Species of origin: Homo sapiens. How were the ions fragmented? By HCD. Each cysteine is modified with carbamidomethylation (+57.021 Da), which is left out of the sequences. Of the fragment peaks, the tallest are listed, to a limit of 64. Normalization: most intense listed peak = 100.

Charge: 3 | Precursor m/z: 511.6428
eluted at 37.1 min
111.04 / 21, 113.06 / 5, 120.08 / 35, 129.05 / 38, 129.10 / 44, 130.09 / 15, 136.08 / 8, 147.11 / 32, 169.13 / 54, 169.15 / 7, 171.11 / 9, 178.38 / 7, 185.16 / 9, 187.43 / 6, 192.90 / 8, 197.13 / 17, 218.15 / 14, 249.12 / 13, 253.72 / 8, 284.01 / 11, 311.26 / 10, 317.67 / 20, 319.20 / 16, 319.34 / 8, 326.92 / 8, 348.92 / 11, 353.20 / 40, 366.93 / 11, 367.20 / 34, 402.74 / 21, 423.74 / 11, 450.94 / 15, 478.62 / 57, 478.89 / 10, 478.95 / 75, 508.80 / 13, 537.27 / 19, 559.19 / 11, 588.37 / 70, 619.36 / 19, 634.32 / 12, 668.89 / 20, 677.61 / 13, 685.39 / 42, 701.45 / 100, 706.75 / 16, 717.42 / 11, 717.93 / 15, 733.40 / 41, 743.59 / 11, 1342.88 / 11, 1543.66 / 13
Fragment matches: 147.11 is y1; 218.15 is y2; 319.20 is y3; 588.37 is y6; 701.45 is y7; 619.36 is y12^2+; 668.89 is y13^2+; 717.42 is y14^2+; 478.62 is y14^3+; 197.13 is b2; 733.40 is b7; 367.20 is b7^2+; 129.10 is y1-H2O; 130.09 is y1-NH3; 685.39 is b14-NH3^2+; 169.13 is a2; 171.11 is int IG; 634.32 is int PVKGDH; 478.95 is y14^3+ iso1
Call: VPVKGDHVIGIVTAK [secure, 99%]
Molecular formula: C70H121N19O19 | Theoretical neutral mass: 1531.9086 Da | Precursor mass error: -1.3 ppm | Intensity explained: 60% | Backbone bonds with an ion: 9 of 14 | Measured neutral mass: 1531.907 Da | Order taken from the database: K4-H7, G10-V12